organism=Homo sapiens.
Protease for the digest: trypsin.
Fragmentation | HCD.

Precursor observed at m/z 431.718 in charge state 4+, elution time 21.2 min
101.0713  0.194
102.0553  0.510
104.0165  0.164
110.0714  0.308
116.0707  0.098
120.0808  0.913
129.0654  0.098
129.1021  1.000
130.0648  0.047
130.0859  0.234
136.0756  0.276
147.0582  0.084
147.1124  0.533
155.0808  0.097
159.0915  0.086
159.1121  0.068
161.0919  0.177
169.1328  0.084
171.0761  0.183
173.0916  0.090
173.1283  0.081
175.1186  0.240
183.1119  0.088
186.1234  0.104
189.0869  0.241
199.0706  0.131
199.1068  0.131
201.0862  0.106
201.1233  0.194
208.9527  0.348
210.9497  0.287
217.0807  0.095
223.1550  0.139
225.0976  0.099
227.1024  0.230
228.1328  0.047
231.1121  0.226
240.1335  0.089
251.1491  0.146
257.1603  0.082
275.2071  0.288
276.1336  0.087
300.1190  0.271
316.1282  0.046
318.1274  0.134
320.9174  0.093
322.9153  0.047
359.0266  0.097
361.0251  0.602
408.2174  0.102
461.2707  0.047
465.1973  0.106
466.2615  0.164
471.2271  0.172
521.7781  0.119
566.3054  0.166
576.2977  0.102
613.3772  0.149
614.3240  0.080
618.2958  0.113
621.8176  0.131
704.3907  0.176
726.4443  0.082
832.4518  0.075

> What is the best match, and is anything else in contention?
TSEFQAEVQKDADKK
Assignment confidence: near certain, 99%

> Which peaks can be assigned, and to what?
129.10: y1-18 | 120.08: F immonium | 147.11: y1 | 102.06: E immonium | 275.21: y2 | 300.12: b3-18 | 189.09: b2 | 130.09: y1-17 | 101.07: Q immonium | 171.08: b2-18 | 161.09: a2 | 704.39: y6 | 566.31: y10^2 | 466.26: y8^2 | 318.13: b3 | 621.82: y11-17^2 | 521.78: y9-18^2 | 465.20: b4 | 408.22: y7-17^2 | 576.30: y5 | 832.45: y7 | 461.27: y4

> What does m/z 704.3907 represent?
The annotation at m/z 704.3907 is y6, which stands for the last 6 residues (KDADKK), charge 1+.